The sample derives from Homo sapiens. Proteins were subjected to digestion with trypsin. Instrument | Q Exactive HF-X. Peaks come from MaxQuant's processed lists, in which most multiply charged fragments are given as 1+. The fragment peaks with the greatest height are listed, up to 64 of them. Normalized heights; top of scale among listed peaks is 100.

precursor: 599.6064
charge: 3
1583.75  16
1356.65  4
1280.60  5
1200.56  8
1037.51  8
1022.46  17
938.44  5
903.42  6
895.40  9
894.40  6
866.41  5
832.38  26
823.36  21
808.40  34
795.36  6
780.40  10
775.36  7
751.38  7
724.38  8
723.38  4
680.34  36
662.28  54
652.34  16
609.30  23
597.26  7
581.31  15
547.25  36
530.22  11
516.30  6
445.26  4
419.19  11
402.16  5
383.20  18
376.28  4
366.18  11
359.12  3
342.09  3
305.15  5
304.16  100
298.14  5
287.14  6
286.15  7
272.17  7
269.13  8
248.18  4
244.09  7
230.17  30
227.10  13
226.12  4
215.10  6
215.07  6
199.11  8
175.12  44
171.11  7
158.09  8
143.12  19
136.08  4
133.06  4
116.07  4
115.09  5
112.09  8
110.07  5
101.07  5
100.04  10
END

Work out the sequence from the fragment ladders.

The precursor, m/z 599.6064 with charge state 3+, has neutral mass 1795.797 Da.

y ladder, starting at 19.018 for water plus a proton, read from the C-terminus:
y1 175.12: +156.10 = R
y2 304.16: +129.04 = E
y3 419.19: +115.03 = D
y4 547.25: +128.06 = Q
y5 662.28: +115.03 = D
y6 775.36: +113.08 = L/I
y7 832.38: +57.02 = G
y8 903.42: +71.04 = A
y? 1200.56: +297.14 = an open gap
y? 1356.65: +156.09 = R
Gap between the last y ion and the whole peptide (MH+): 440.15 = an open gap

For the b series, read from the N-terminus and start from a proton (1.007):
b1 100.04: +99.03 = G with the terminal +42.01
b2 215.07: +115.03 = D
b? 597.26: +382.19 = an open gap
b? 823.36: +226.10 = a gap that fits E + P (order open)
b? 894.40: +71.04 = A
b? 1022.46: +128.06 = a gap that fits Q, or A + G (order open)

b 215.07 plus y 1356.65 differs from the neutral mass plus two protons by 226.09 = a gap that fits E + P (order open)

Result: (ac)-GD<226.09>R<226.10>AAGLDQDER, incomplete where a mass is shown. Each L may be isoleucine.

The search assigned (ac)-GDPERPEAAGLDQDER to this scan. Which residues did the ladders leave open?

PE weighs 226.095, for the gap of 226.09.
PE weighs 226.095, for the gap of 226.10.
The peptide's calculated mass is 1795.797 Da.

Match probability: 99%
Identified fragments: b1 100.04, imm Q 101.07, imm R-NH3 112.09, internal GL-CO 143.12, y1-NH3 158.09, internal GL 171.11, y1 175.12, internal PE-CO 199.11, b2 215.07, internal PE 227.10, internal DQ 244.09, y2-H2O 286.15, y2-NH3 287.14, internal PEA 298.14, y2 304.16, internal DQD 359.12, internal PER 383.20, y3-NH3 402.16, y3 419.19, y4-NH3 530.22, y4 547.25, b5 597.26, internal PERPE 609.30, y5 662.28, internal PERPEA 680.34, y6 775.36, a7 795.36, b7 823.36, y7 832.38, a8 866.41, b8 894.40, y8 903.42, b10 1022.46, y11 1200.56, y12 1356.65